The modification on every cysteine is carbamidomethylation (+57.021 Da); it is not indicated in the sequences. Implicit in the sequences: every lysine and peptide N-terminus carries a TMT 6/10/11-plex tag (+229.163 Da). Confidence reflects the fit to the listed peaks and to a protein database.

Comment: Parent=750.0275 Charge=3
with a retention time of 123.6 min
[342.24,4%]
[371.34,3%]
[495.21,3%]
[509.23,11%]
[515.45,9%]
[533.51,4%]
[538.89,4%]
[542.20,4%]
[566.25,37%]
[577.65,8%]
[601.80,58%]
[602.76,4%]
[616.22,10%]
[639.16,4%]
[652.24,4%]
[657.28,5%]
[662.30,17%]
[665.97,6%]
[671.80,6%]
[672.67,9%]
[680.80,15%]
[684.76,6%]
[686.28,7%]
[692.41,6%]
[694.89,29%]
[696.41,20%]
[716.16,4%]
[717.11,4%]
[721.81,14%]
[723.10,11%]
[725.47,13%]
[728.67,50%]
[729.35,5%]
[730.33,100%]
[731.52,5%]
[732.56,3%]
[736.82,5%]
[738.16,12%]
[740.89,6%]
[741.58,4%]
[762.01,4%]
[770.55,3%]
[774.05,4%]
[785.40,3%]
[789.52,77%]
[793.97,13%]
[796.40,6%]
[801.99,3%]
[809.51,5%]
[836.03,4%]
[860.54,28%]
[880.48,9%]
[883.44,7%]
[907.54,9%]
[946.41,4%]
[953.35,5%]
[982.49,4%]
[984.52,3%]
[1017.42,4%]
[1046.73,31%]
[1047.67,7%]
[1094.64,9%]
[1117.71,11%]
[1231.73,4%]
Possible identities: {"MWDFAHNAWAPAADIM[Oxidation]R": "near certain"}
Mods: oxidation on M16 | Monoisotopic mass: 2247.0557 Da | Intensity explained: 60% | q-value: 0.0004 | Species: Paratrimastix pyriformis
Annotated peaks: {"692.41": "y6", "789.52": "y7", "860.54": "y8", "1046.73": "y9", "1117.71": "y10", "1231.73": "y11", "616.22": "y11^2", "793.97": "y14^2", "662.30": "b3", "809.51": "b4", "880.48": "b5", "509.23": "b6^2", "566.25": "b7^2", "601.80": "b8^2", "694.89": "b9^2", "730.33": "b10^2", "907.54": "b14^2", "721.81": "b10-H2O^2 or b10-NH3^2", "1047.67": "y9+i"}

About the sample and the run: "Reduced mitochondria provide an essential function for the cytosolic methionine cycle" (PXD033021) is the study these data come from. The sample under study is from Paratrimastix pyriformis. Differential centrifugation fractions (9 pellets plus cytosol); SP3 trypsin digestion; TMT10plex labelling; pooled and high-pH reversed-phase fractionated into 8 fractions; nanoLC on 50 cm EASY-Spray column, Orbitrap Fusion SPS-MS3. Sample conditions: material: cells; tmt channels: differential centrifugation subcellular fractions (LOPIT). Enzymatic digestion was performed using trypsin. Recorded with CID fragmentation (instrument: Orbitrap Fusion). Fragment tolerance: 0.5 m/z.